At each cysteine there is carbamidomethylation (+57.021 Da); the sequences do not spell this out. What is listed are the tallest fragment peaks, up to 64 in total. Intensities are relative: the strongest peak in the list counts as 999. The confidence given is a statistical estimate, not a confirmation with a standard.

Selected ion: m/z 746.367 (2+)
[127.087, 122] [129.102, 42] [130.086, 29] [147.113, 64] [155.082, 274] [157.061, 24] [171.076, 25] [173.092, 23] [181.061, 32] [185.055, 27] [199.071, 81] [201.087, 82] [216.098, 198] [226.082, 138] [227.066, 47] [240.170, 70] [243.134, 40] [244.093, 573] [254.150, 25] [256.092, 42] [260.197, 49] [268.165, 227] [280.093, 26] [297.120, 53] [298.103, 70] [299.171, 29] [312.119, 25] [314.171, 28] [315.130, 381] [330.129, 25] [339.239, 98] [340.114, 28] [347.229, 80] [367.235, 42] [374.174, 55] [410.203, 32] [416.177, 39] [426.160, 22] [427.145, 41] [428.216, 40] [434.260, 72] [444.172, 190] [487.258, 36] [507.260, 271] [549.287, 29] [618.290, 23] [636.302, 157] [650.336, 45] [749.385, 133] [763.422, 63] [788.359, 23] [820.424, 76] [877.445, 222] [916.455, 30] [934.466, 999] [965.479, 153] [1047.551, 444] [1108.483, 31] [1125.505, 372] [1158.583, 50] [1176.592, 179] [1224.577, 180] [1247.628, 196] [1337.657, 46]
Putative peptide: GPLVCSDLTDSSLK
Posterior probability: 0.90
Close rivals: none in contention
Modifications: only the fixed ones; Share of listed intensity explained: 28%; Bonds covered: 11 of 13; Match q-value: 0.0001; Protein: Titin (A0A5K4F423); Position in protein: 3785-3798; Taxon: Schistosoma mansoni; Order not fixed by the main ion series: G1-P2, S6-D7
Ion assignments: 127.087 a2, 129.102 y1-H2O, 130.086 y1-NH3, 147.113 y1, 155.082 b2, 240.170 a3, 260.197 y2, 268.165 b3, 339.239 a4, 347.229 y3, 367.235 b4, 434.260 y4, 549.287 y5, 650.336 y6, 763.422 y7, 965.479 y9, 1108.483 y10-NH3, 1125.505 y10, 1224.577 y11, 1337.657 y12
Probable co-eluting peptide: NEAEIGGALECSLK (2+), giving 244.093 b2, 315.130 b3, 444.172 b4, 507.260 y4, 636.302 y5, 749.385 y6, 820.424 y7, 877.445 y8, 934.466 y9, 1047.551 y10, 1176.592 y11, 1247.628 y12

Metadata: Organism(s): Schistosoma mansoni. Conditions of this sample: material: esophageal fragment; time: adult, 45 days after mouse infection. The digestion used trypsin.